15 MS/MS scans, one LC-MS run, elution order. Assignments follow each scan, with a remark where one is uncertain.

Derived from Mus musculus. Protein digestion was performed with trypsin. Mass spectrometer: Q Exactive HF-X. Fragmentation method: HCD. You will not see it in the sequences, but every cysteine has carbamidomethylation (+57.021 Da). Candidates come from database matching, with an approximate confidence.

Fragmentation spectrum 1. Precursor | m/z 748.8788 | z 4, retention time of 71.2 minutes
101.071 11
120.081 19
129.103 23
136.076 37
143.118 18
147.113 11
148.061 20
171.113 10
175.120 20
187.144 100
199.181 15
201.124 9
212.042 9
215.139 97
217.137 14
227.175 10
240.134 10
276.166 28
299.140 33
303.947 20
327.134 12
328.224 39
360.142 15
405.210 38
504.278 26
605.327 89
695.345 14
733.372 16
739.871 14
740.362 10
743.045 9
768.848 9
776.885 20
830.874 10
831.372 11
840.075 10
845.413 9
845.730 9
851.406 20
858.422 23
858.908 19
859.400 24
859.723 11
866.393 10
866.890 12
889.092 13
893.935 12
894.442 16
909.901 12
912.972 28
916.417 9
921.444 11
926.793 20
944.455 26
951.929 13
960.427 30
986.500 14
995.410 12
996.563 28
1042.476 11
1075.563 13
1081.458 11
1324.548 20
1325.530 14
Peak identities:
187.14 a2
215.14 b2
328.22 b3
926.79 y24+++
148.06 y1
851.41 y22+++
695.35 y24++++
1325.53 y11
889.09 y23+++
101.07 imm Q
1081.46 y9
Best match: TLLIKTVETRDGQVIN(deam)ETSQHHDDLE
How sure: outside chance, 20%
Also possible: TLLIKTVETRDGQVINETSQHHDDLE selected as M+1 [outside chance, 15%]; TLLIKTVETRDGQ(deam)VINETSQHHDDLE [outside chance, 15%]; another sequence or form [uncertain, 50%]

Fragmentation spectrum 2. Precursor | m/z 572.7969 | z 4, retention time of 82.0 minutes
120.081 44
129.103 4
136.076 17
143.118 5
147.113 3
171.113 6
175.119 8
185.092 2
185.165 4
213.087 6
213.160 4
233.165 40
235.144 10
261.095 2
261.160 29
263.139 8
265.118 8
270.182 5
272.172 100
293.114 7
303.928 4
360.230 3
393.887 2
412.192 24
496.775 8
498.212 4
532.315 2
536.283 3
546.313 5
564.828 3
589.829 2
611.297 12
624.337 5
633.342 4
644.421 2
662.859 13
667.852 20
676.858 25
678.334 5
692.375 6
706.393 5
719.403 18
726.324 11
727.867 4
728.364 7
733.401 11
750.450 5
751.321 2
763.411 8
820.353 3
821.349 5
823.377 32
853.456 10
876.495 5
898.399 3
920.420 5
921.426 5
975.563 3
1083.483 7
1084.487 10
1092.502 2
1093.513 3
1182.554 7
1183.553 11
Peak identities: none made
Best match: no reliable match

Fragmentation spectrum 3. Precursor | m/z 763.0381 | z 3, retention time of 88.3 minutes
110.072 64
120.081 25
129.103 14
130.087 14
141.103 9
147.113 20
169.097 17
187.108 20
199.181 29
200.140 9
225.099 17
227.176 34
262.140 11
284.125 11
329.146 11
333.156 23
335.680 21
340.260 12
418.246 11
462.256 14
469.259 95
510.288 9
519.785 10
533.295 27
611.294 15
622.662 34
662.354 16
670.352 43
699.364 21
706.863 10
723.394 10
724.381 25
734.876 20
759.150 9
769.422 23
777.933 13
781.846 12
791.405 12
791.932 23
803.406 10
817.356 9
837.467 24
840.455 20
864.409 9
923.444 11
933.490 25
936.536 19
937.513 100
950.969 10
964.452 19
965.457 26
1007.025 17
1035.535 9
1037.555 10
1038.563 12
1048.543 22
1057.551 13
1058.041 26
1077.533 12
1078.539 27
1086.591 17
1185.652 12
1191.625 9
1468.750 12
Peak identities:
147.11 y1
840.46 b9
187.11 a2
129.10 y1-H2O
130.09 y1-NH3
1077.53 y20-H2O++
781.85 y13++
329.15 b4
418.25 y3
923.44 y16++
817.36 y14++
Best match: DVGGIVLAN(deam)ACGPCIGQWDRK
How sure: favoured, 70%
Also possible: DVGGIVLANACGPCIGQ(deam)WDRK [outside chance, 5%]; another sequence or form [outside chance, 25%]

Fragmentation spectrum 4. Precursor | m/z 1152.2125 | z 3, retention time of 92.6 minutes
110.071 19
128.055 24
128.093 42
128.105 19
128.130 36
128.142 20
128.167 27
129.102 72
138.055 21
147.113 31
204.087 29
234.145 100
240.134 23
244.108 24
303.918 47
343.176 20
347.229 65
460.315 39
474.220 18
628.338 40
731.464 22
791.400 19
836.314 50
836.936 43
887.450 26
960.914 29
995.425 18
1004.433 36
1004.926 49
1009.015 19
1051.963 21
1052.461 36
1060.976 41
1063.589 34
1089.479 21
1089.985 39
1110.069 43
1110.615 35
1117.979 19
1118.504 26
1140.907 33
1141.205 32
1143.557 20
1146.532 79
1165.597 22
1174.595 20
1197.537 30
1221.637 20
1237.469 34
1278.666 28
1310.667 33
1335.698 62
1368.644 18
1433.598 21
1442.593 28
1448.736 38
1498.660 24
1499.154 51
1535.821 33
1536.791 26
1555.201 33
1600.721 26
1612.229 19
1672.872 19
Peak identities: none made
Best match: not identified

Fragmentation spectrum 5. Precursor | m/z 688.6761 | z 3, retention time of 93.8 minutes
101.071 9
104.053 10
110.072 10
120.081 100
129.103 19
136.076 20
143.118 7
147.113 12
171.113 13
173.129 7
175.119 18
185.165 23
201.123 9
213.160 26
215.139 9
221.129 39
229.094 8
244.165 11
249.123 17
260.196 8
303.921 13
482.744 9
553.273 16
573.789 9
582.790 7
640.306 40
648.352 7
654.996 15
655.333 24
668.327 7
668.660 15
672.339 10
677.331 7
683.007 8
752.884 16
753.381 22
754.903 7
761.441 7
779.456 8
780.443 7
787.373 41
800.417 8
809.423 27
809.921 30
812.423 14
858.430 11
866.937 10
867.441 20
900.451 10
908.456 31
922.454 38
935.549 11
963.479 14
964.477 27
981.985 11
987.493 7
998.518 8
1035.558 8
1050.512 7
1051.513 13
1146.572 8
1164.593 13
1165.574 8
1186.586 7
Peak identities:
120.08 imm F
787.37 y6
640.31 y5
221.13 a2
908.46 y15++
809.92 y13++ isotope
809.42 y13++
655.33 y16+++ isotope
753.38 y12++ isotope
867.44 y14++ isotope
136.08 imm Y
175.12 y1
249.12 b2
553.27 y4
752.88 y12++
655.00 y16+++
858.43 y14-NH3++
981.99 y16++
866.94 y14++
900.45 y7
201.12 int(SI)
215.14 int(LT)
573.79 b10-H2O++
800.42 y13-H2O++
683.01 precursor-NH3+++
173.13 int(SI-CO)
582.79 b10++
987.49 y8
Best match: TFT(-h2o)DLTRPYSIFSYNTR
How sure: probable, 85%
Also possible: another sequence or form [outside chance, 15%]
Mods: dehydration on T3; Order not fixed by the main ion series: T6-Y9, Y14-T16

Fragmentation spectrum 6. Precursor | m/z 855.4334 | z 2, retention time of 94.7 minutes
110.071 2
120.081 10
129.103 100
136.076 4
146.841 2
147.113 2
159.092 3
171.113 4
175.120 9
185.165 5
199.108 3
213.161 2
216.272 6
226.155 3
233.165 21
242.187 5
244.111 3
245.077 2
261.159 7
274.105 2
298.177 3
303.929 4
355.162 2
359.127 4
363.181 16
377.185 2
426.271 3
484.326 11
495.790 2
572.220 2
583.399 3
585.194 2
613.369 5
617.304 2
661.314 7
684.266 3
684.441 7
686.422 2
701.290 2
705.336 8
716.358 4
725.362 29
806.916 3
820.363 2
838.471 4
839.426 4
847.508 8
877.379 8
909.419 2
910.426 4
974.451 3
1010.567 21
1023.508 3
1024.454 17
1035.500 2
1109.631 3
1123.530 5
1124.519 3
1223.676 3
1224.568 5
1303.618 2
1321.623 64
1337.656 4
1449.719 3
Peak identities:
1321.62 y12
725.36 y13++
233.17 a2
1024.45 y9
363.18 y3
120.08 imm F
175.12 y1
877.38 y8
705.34 y6
661.31 y12++
261.16 b2
1123.53 y10
242.19 int(IK)
1224.57 y11
171.11 int(PT-CO)
716.36 y13-H2O++
226.16 int(KP)
426.27 int(KPTV)
199.11 int(PT)
1449.72 y13
298.18 int(PTV)
820.36 y7
1303.62 y12-H2O
686.42 b6
Best match: FIKPTVFGDVQDGMR
How sure: secure, 99%
Mods: none; Order not fixed by the main ion series: F1-I2, V10-D12, G13-M14

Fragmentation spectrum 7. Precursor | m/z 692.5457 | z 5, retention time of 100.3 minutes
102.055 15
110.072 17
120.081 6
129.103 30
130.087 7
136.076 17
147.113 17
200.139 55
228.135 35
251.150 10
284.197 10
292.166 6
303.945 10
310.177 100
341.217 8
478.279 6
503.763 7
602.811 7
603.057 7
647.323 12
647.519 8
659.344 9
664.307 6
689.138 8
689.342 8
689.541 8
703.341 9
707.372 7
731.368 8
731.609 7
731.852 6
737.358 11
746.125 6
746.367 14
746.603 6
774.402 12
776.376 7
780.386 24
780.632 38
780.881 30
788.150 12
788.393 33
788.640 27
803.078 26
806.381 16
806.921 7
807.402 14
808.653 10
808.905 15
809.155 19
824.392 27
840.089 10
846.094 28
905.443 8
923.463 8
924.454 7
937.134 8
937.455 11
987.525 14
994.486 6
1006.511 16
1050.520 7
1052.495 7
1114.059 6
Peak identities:
310.18 y2
200.14 a2
228.14 b2
129.10 y1-H2O
846.09 y20+++
824.39 b8
803.08 y19+++
136.08 imm Y
110.07 imm H
147.11 y1
806.38 b8-H2O
1006.51 y8
102.06 imm E
737.36 b7
251.15 int(IH)
341.22 b3
689.54 precursor-NH3^5 2nd isotope
689.34 precursor-NH3^5 isotope
923.46 b9
689.14 precursor-NH3^5
905.44 b9-H2O
707.37 y16+++
503.76 y8++
806.92 y12++
130.09 y1-NH3
1050.52 b27+++
1052.50 b10
994.49 y25+++
120.08 imm F
478.28 b4
292.17 y2-H2O
Best match: NIIHGSDSVESAEKEIHLW(diox)FKPEELIDYK
How sure: outside chance, 35%
Also possible: another sequence or form [favoured, 65%]

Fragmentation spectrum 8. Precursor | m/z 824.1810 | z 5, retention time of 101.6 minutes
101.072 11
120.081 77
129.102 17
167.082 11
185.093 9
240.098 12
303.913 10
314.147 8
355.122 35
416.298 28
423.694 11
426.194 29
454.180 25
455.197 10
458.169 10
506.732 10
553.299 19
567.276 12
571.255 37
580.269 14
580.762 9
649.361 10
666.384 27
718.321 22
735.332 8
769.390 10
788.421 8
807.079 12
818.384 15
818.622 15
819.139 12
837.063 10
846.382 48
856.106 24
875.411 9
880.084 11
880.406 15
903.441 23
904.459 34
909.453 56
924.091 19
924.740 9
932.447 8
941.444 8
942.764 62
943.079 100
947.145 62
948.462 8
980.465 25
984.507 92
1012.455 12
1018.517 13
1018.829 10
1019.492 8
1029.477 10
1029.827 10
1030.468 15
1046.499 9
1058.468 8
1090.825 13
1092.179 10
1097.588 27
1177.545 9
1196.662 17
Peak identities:
943.08 y24+++
120.08 imm F
846.38 b7
571.26 b5
416.30 y3
718.32 b6
924.09 y23+++
129.10 y1-H2O
818.38 a7
880.41 y22+++
1030.47 b9
1012.46 b9-H2O
101.07 imm Q
458.17 b4
1177.55 b10
Best match: CPEALFQPSFLGMESCGIHETTFN(-nh3)SIM(ox)KCDVDIRK
How sure: outside chance, 20%
Also possible: CPEALFQPSFLGM(ox)ESCGIHETTFN(-nh3)SIMKCDVDIRK [outside chance, 10%]; another sequence or form [favoured, 70%]

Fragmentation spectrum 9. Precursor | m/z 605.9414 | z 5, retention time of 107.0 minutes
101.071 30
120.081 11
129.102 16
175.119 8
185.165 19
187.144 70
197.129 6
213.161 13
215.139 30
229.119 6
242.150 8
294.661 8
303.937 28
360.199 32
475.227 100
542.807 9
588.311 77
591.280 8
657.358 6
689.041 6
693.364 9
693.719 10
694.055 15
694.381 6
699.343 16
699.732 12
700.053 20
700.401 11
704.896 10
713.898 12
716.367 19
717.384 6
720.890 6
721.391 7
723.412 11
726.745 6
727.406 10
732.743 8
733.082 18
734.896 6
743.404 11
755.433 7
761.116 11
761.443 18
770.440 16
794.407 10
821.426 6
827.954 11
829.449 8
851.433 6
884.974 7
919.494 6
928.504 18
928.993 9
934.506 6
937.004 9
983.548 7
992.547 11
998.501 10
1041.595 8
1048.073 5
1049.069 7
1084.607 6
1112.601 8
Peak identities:
475.23 y4
588.31 y5
187.14 a2
360.20 y3
101.07 imm Q
215.14 b2
716.37 y6
185.17 int(VL-CO)
733.08 b20+++ isotope
699.34 y6-NH3
770.44 b21+++
213.16 int(VL)
727.41 b13-NH3++
542.81 b9++
1041.60 y9
732.74 b20+++
175.12 y1
294.66 y5++
242.15 int(LQ)
829.45 y7
197.13 b2-H2O
229.12 int(DL)
1084.61 b9
Best match: TIEDLRN(deam)KILTATVDNANVLLQIDNAR selected as M+1
How sure: uncertain, 40%
Also possible: TIEELQNKILTATVDNANILLQIDNAR selected as M+2 [outside chance, 25%]; TIEDLRNKILTATVDNANVLLQIDNAR selected as M+2 [outside chance, 20%]; another sequence or form [outside chance, 15%]

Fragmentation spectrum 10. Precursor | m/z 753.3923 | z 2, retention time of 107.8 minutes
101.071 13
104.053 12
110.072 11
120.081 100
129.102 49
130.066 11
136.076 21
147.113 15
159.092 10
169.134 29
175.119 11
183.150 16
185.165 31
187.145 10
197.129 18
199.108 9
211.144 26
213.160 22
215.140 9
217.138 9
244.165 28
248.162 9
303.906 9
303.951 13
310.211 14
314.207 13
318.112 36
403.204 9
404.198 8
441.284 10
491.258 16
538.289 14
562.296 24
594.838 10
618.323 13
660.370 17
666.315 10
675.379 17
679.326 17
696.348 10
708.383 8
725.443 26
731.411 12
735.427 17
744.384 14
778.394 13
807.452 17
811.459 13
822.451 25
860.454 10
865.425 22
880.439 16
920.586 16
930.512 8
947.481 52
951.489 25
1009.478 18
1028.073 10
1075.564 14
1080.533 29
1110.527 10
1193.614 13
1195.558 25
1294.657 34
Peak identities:
947.48 y9
318.11 b3
538.29 y10++
1075.56 y10
744.38 precursor-H2O++
618.32 y6
731.41 y7
104.05 imm M
175.12 y1
594.84 y11++
860.45 y8
Best match: MADLKSEISGDLAR
How sure: probable, 90%
Mods: none; Order not fixed by the main ion series: M1-D3, S9-A13

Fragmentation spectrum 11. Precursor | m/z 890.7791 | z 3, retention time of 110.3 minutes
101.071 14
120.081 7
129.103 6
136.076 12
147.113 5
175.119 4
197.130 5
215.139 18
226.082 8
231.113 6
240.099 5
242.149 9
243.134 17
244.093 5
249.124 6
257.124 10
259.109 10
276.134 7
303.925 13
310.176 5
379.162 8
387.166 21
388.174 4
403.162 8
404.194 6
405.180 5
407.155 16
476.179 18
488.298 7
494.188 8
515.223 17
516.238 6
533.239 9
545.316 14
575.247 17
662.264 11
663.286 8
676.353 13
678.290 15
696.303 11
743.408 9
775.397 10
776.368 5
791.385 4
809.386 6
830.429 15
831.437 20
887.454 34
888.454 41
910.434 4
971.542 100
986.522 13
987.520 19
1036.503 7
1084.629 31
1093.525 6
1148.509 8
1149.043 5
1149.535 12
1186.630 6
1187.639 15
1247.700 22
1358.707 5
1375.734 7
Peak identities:
215.14 a2
243.13 b2
101.07 imm Q
136.08 imm Y
1149.54 y19-NH3++ isotope
1148.51 y8
1036.50 y17++
120.08 imm F
129.10 y1-H2O
1093.53 y18++
1149.04 y19-NH3++
147.11 y1
310.18 y2
Best match: EIIQNGPVQAIMQVHEDFFYYK selected as M+1
How sure: favoured, 80%
Also possible: another sequence or form [outside chance, 20%]

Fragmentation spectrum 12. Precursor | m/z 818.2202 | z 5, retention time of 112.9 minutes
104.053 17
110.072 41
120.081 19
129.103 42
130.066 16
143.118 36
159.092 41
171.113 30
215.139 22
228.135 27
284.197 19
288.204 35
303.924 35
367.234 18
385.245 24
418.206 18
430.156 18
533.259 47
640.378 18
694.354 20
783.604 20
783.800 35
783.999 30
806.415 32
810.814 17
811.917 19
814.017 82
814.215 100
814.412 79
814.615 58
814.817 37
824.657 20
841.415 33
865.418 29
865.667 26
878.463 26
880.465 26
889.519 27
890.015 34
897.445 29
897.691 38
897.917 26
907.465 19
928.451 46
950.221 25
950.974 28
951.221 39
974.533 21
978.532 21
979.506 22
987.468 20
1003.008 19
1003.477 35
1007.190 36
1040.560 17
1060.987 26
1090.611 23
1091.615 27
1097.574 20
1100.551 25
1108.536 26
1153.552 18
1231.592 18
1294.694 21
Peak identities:
814.22 precursor-H2O^5
814.41 precursor-NH3^5
814.62 precursor-NH3^5 isotope
533.26 y8++
928.45 y7
110.07 imm H
159.09 imm W
814.82 precursor-NH3^5 2nd isotope
143.12 a2
288.20 y2
841.42 y6
806.42 y12-H2O++
171.11 b2
385.25 b4
694.35 y5
120.08 imm F
284.20 b3
367.23 b4-H2O
104.05 imm M
Best match: GILTLKYPIEHGIITNWDDM(ox)EKIWHHSFYNELR selected as M+2
How sure: uncertain, 60%
Also possible: GILTLKYP(ox)IEHGIITNWDDMEKIWHHSFYNELR selected as M+2 [outside chance, 25%]; another sequence or form [outside chance, 15%]

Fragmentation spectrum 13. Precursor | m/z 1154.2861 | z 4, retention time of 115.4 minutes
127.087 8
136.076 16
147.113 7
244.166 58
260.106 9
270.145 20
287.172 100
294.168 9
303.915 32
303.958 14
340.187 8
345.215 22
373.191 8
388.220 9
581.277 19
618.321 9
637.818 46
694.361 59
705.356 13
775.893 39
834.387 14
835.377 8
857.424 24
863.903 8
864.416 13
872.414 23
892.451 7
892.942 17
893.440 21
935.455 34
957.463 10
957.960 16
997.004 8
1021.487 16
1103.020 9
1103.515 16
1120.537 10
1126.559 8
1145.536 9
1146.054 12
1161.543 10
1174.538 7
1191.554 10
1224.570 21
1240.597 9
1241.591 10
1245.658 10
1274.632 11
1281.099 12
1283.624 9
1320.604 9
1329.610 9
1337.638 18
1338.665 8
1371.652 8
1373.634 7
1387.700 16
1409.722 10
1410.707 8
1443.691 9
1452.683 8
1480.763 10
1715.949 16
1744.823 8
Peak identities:
694.36 b11++
244.17 y2
637.82 b10++
775.89 b12++
935.46 b7
857.42 b13++
345.22 y3
893.44 b14++ isotope
1224.57 b19++
581.28 b9++
1337.64 b21++
892.94 b14++
136.08 imm Y
1103.52 y9-NH3
1387.70 b11
957.96 b15++ isotope
1021.49 b16++
834.39 y7
705.36 y6
864.42 b6
1281.10 b20++
1274.63 b10
1191.55 y10
1161.54 b9
1120.54 y9
957.46 b15++
1103.02 b17++
294.17 b2
618.32 y5
1443.69 b23-NH3++
1320.60 y11
340.19 int(PEL)
147.11 y1
1174.54 y10-NH3
1373.63 y12-H2O
Best match: RHPYFYAPELLYYAEQYNEILTQCCAEADK(carb)ESCLTPK
How sure: probable, 90%
Mods: carbamylation on K30; Order not fixed by the main ion series: R1-H2, P3-Y6, P8-E9, N18-E19, T22-A26, D29-K30, C33-L34

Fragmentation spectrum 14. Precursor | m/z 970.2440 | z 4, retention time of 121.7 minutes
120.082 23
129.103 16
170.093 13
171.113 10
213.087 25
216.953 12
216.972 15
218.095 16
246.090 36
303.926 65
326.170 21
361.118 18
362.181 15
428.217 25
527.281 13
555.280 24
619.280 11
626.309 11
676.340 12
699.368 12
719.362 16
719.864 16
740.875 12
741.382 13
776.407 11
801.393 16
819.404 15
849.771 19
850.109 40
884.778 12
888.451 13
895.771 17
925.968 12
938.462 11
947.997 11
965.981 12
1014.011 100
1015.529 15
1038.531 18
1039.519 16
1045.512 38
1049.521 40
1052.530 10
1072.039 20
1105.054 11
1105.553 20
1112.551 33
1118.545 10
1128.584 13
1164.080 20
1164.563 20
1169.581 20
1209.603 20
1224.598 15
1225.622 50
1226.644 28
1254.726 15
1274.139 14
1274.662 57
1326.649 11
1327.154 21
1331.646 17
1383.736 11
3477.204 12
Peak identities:
1014.01 y18++
1225.62 b12
1049.52 y19++
1112.55 b11
428.22 b4
326.17 int(DIP)
1327.15 y24++ isotope
1164.08 y21++
1105.55 y20-NH3++ isotope
719.86 b14++ isotope
129.10 y1-H2O
719.36 b14++
527.28 b5
925.97 b18++
884.78 y24+++
676.34 y18+++
965.98 b19-NH3++
1326.65 y24++
1105.05 y20-NH3++
626.31 int(PDLTQA)
171.11 b2
1052.53 b21-H2O++
Best match: VAEQVGIDKGDIPDLTQAPSSLMETLEQHLNTLEGK selected as M+1
How sure: probable, 85%
Also possible: another sequence or form [outside chance, 15%]
Mods: none; Order not fixed by the main ion series: V1-A2, E3-Q4, G6-D11, P13-D14, T16-Q17, P19-K36

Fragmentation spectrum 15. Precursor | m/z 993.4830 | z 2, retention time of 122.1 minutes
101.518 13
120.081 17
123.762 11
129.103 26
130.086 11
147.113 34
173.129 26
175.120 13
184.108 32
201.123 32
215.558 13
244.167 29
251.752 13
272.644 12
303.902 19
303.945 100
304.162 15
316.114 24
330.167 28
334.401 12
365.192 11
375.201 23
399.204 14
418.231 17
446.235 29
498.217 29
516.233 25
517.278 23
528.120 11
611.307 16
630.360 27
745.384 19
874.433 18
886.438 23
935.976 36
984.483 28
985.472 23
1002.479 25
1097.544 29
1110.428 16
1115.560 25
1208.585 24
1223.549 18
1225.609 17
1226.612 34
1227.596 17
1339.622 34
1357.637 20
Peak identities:
1226.61 y11
1339.62 y12-H2O
201.12 b2
446.24 y4
1097.54 y10-H2O
498.22 b5-H2O
330.17 b3
984.48 b9
630.36 y6
173.13 a2
1115.56 y10
516.23 b5
1002.48 y9
316.11 int(EAD)
1208.59 y11-H2O
517.28 y5
375.20 y3
985.47 y9-NH3
1357.64 y12
745.38 y7
1223.55 b11-H2O
874.43 y8
611.31 b6-H2O
304.16 y2
175.12 y1
Best match: SLEADLMQ(-nh3)LQEDLAAAER
How sure: favoured, 75%
Also possible: another sequence or form [outside chance, 25%]